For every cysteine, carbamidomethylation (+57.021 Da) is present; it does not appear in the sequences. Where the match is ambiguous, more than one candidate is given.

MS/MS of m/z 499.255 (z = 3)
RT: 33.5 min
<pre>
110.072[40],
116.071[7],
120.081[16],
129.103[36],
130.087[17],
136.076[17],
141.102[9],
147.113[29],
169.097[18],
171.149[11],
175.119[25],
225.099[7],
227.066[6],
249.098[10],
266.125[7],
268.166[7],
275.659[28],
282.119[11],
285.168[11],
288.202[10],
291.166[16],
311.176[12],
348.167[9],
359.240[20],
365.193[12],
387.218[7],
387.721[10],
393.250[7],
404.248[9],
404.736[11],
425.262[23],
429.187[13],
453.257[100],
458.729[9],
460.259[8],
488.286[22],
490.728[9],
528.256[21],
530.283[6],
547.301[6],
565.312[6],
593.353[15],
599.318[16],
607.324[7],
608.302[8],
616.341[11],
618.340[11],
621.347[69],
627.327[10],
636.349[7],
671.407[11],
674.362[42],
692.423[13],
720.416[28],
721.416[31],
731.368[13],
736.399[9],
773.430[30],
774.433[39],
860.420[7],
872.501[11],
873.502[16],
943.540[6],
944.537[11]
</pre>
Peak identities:
  175.119 y1 +R
  288.202 y2 +L
  359.240 y3 +A
  488.286 y4 +E
  616.341 y5 +Q
  731.368 y6 +D
  860.420 y7 +E
  266.125 b2 +QH
  365.193 b3 +V
  565.312 b5 +LS
  636.349 b6 +A
  599.318 y5-NH3
  249.098 b2-NH3
  348.167 b3-NH3
  460.259 b4-H2O
  547.301 b5-H2O
  618.340 b6-H2O
  110.072 H immonium
Rank 1: QHVLSAEDQEALR
Confidence: near certain
PTMs: none
Molecular formula: C62H102N20O23
Calculated mass: 1494.7427 Da
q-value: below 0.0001
From protein: Uncharacterized protein (Esi_0280_0004, D7FUV5)
Protein positions: 268-280
Protein's organism: Ectocarpus siliculosus
Precursor neutral mass: 1494.743 Da
Further peaks fit a co-eluting peptide: RGAPAPAVVGSHFVK (3+), giving y1 147.113, b3 285.168, y3 393.250, b5 453.257, b7 621.347, y6 674.362, b8 720.416, y7 773.430, y8 872.501, y9 943.540

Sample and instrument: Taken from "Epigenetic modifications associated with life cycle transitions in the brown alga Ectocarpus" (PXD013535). The sample was prepared from Ectocarpus siliculosus. Digestion enzyme: trypsin. MS instrument: Q Exactive HF-X | fragmentation: HCD.